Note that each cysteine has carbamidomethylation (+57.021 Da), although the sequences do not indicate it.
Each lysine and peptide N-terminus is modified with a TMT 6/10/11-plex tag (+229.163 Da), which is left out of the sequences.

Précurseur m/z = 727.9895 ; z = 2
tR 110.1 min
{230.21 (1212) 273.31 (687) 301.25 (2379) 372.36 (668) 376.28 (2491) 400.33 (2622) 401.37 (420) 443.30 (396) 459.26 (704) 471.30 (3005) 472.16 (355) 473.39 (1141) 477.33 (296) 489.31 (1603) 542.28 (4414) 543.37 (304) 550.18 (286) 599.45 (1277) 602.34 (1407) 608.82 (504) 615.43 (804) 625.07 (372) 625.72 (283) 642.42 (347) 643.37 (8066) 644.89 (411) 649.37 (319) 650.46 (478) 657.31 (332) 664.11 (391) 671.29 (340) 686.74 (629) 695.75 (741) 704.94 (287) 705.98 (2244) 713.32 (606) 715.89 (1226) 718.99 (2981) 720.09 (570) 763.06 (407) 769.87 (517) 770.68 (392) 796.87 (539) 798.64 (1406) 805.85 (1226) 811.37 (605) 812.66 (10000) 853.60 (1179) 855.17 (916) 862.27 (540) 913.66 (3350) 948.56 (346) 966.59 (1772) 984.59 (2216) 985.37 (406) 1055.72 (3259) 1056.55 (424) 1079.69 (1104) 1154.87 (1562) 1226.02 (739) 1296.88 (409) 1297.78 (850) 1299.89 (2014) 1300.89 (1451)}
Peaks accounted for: 273.31 a1, 301.25 b1, 372.36 a2, 376.28 y1, 400.33 b2, 401.37 b2 M+1, 443.30 a3, 471.30 b3, 472.16 b3 M+1, 489.31 y2, 542.28 b4, 543.37 b4 M+1, 602.34 y3, 615.43 a5, 643.37 b5, 718.99 parent-H2O 2+, 812.66 y5, 853.60 b7, 913.66 y6, 948.56 b8-H2O, 966.59 b8, 984.59 y7, 1055.72 y8, 1056.55 y8 M+1, 1079.69 b9, 1154.87 y9
Assignment: AVAATPILLK
How sure: 99%
Monoisotopic mass: 1453.9638 Da
Precursor error: +0.5 ppm
Intensity explained: 68%
Cleavages seen: 8 of 9
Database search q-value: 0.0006
Protein: Dynamin-related protein (PAPYR_10702, A0ABQ8U805)
Measured neutral mass: 1453.964 Da
Order not shown by the fragments: P6-I7

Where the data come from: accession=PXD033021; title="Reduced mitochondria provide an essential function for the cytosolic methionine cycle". The sample was obtained from Paratrimastix pyriformis. Recorded for this sample: material: cells; tmt channels: differential centrifugation subcellular fractions (LOPIT). Enzyme: trypsin. MS2 spectra: CID, acquired on Orbitrap Fusion. Expect fragment mass errors of up to 0.5 m/z.